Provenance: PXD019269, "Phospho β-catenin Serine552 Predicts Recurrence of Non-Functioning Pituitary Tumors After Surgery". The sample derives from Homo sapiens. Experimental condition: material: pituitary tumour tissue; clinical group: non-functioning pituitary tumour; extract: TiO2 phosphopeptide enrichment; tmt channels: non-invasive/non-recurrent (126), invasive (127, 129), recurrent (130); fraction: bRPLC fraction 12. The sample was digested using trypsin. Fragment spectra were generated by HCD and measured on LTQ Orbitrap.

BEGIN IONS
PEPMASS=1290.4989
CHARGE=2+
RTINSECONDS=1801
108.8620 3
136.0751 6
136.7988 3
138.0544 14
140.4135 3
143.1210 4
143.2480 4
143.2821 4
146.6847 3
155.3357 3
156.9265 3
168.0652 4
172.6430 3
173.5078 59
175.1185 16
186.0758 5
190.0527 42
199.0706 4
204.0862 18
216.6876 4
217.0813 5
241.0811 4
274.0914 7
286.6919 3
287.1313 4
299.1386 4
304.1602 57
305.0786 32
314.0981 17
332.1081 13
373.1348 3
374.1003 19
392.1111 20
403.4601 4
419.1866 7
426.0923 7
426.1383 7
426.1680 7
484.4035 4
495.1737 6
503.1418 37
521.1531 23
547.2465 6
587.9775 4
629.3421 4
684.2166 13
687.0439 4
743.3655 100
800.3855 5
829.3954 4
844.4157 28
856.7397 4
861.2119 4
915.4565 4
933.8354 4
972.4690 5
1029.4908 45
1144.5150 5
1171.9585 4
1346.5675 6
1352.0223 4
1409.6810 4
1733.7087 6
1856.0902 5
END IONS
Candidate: (ac)-M(ox)DSEYYSGDQSDDGGATPVQDER
Certainty: 99%
Could also be: nothing close
Mods: acetylation on the N-terminus and oxidation on M1 | Chemical formula: C103H150N28O48S | Mass error: -1.8 ppm | Bond coverage: 17 of 22 | Source protein: Protein IWS1 homolog (IWS1, Q96ST2) | Taxon: Homo sapiens | Measured neutral mass: 2578.983 Da | Residues the ladder does not order: S7-Q10, S11-D12, P18-V19
Explained peaks: {"136.0751": "Y immonium", "175.1185": "y(1)", "190.0527": "b(1)", "199.0706": "int. SE-18", "217.0813": "int. SE", "241.0811": "b(2)-64", "287.1313": "y(2)-17", "304.1602": "y(2)", "305.0786": "b(2)", "314.0981": "int. DSE-18", "332.1081": "int. DSE", "373.1348": "int. QDE", "374.1003": "b(3)-18", "392.1111": "b(3)", "419.1866": "y(3)", "495.1737": "int. DSEY", "503.1418": "b(4)-18", "521.1531": "b(4)", "547.2465": "y(4)", "684.2166": "b(5)", "743.3655": "y(6)", "844.4157": "y(7)", "915.4565": "y(8)", "972.4690": "y(9)", "1029.4908": "y(10)", "1144.5150": "y(11)", "1346.5675": "y(13)", "1733.7087": "y(17)"}